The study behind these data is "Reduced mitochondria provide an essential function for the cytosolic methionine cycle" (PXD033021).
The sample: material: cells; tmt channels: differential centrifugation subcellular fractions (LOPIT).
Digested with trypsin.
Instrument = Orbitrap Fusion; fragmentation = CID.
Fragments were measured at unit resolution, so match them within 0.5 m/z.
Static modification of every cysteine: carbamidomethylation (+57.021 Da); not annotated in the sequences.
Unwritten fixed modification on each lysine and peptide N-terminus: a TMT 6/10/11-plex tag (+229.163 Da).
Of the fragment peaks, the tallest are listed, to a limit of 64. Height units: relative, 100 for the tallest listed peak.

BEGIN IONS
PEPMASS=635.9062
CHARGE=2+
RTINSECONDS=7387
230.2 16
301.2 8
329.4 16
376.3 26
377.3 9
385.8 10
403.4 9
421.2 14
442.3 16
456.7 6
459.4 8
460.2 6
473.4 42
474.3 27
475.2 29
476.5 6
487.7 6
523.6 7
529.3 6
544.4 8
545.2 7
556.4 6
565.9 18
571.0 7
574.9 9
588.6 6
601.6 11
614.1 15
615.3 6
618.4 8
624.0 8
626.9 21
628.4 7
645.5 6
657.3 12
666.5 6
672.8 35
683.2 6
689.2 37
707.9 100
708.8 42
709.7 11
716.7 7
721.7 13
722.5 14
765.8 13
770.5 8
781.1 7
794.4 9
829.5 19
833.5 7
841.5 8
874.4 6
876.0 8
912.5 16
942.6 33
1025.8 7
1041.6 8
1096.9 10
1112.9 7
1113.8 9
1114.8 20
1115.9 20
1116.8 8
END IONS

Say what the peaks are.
{"301.2": "a1", "329.4": "b1", "442.3": "b2", "529.3": "b3", "626.9": "parent-H2O^2", "657.3": "b4", "770.5": "b5", "829.5": "y8", "841.5": "b6", "912.5": "b7", "942.6": "y9", "1096.9": "b9"}

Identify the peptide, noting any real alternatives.
1. VLSQLAALAR, almost certain, 99%